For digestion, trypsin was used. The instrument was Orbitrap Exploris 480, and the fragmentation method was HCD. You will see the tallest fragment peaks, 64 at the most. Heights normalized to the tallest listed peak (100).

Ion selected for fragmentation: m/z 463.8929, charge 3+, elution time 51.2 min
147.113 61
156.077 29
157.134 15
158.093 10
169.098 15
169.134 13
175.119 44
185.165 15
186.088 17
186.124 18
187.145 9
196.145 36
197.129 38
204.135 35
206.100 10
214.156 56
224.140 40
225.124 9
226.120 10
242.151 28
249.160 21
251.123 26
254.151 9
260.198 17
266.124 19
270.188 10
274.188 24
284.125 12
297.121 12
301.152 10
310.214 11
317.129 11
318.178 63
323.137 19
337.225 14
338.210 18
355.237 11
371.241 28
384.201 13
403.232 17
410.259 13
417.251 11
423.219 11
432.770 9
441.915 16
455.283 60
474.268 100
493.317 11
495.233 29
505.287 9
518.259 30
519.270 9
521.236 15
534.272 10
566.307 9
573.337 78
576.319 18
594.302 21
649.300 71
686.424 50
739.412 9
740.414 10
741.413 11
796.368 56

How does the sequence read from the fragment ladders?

The neutral mass is 1388.657 Da for the 3+ precursor at m/z 463.8929.

y-ion series, C-terminus onward, starting at 19.018 (water plus a proton):
y1 175.119: +156.101 = R
y2 274.188: +99.069 = V
y3 403.232: +129.044 = E
y4 518.259: +115.027 = D
y5 649.300: +131.041 = M
y6 796.368: +147.068 = F
Beyond the last y ion, up to the whole peptide (MH+): 593.30 = an open gap

Reading from the N-terminal end, the b series starts at a proton (1.007):
b2 266.124: +265.117 = possibly H + Q
b4 495.233: +229.109 = possibly Q + T
b5 594.302: +99.069 = V

Putting the steps together: <265.117><229.109>VFMDEVR. This is not a full sequence.

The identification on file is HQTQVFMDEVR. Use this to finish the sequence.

The gap of 265.117 is HQ, calculated 265.117.
The gap of 229.109 is TQ, calculated 229.106.
Total: 1388.651 Da calculated, 1388.657 Da from the precursor.

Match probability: 99%
Fragment matches:
- 175.119: y1+
- 274.188: y2+
- 403.232: y3+
- 518.259: y4+
- 649.300: y5+
- 796.368: y6+
- 266.124: b2+
- 495.233: b4+
- 594.302: b5+
- 158.093: y1-NH3+
- 251.123: y4-NH3++
- 566.307: a5+